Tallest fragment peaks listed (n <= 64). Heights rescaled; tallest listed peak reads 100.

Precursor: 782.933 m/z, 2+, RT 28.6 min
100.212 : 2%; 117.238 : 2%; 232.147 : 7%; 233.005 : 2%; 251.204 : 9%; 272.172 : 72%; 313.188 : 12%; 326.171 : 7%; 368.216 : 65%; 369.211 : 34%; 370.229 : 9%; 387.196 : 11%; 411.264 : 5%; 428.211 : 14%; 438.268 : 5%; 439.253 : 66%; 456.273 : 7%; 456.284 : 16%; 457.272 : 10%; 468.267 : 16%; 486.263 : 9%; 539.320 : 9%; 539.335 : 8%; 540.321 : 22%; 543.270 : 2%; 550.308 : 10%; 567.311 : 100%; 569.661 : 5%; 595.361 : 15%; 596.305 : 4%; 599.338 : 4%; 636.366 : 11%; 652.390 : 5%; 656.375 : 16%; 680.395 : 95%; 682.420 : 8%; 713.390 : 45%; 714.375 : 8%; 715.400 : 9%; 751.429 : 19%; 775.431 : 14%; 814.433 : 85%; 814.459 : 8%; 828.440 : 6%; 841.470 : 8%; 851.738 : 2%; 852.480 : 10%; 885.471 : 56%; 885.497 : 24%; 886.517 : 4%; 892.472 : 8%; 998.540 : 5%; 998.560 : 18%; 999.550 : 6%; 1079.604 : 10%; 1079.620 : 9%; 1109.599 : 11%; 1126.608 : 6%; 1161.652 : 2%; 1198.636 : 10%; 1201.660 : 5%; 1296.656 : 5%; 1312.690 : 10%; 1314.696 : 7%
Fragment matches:
ion	m/z
y2	272.17
y3	387.20
y4	486.26
y6	656.38
y7	713.39
y8	814.43
y9	885.47
y10	998.56
y11	1126.61
y12^2	599.34
y13	1312.69
b3	368.22
b4	439.25
b5	567.31
b6	680.40
b7	751.43
b8	852.48
b11	1079.60
y11-NH3	1109.60
b9-NH3	892.47
b12-NH3	1161.65
a5	539.32
internal AQL	313.19
internal LDAQ	428.21
Match: (+26)-LLDAQLATGGIVDPR
Estimated confidence: fairly confident, 90%
Modified residues: an acetaldehyde adduct on the N-terminus | Theoretical neutral mass: 1563.8621 Da | Intensity explained: 68% | Bond coverage: 11 of 14 | Protein's organism: Homo sapiens | Order taken from the database: L1-L2, G10-I11, P14-R15

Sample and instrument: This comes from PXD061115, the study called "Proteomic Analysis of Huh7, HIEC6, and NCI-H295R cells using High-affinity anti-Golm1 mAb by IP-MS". The sample material stems from Homo sapiens. Sample conditions: strain: HIEC-6; treatment: control IgG pull-down; extract: immunoprecipitation. Peptides were generated by digestion with trypsin. MS instrument: Bruker Daltonics timsTOF series.